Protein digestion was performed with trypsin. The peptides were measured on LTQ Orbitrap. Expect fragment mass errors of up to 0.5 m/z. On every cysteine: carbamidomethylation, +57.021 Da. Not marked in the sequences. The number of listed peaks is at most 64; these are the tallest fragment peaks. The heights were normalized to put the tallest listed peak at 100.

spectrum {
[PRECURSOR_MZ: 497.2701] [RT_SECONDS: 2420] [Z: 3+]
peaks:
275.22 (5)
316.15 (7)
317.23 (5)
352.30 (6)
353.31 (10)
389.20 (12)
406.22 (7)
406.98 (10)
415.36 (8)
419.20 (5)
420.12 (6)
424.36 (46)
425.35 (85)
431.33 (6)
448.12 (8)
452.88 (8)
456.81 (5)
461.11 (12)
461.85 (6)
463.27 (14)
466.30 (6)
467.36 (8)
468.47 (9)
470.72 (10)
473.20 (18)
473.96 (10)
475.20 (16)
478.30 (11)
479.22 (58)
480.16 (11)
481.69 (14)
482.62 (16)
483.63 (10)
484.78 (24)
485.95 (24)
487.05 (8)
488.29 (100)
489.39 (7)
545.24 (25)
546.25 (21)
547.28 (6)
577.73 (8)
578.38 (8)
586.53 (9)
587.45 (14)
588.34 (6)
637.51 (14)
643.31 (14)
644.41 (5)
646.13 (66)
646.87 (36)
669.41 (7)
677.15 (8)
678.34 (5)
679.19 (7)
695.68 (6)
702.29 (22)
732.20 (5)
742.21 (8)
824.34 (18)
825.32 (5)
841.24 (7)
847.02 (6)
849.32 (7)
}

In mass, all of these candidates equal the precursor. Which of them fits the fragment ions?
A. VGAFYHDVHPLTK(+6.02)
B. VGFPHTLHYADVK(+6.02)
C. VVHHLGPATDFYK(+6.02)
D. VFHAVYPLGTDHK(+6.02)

Choice C (VVHHLGPATDFYK(+6.02)). Counting the matched b and y ions gives 2 for A, 3 for B, 17 for C and 3 for D.

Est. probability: 99%
Ion assignments: {"y2": 316.15, "b8 2+": 406.22, "y7 2+": 424.36, "y8 2+": 452.88, "b9 2+": 456.81, "y3": 463.27, "b4": 473.20, "y10 2+": 577.73, "b6": 643.31, "b6 13C": 644.41, "y11 2+": 646.13, "b12 2+": 669.41, "y5": 679.19}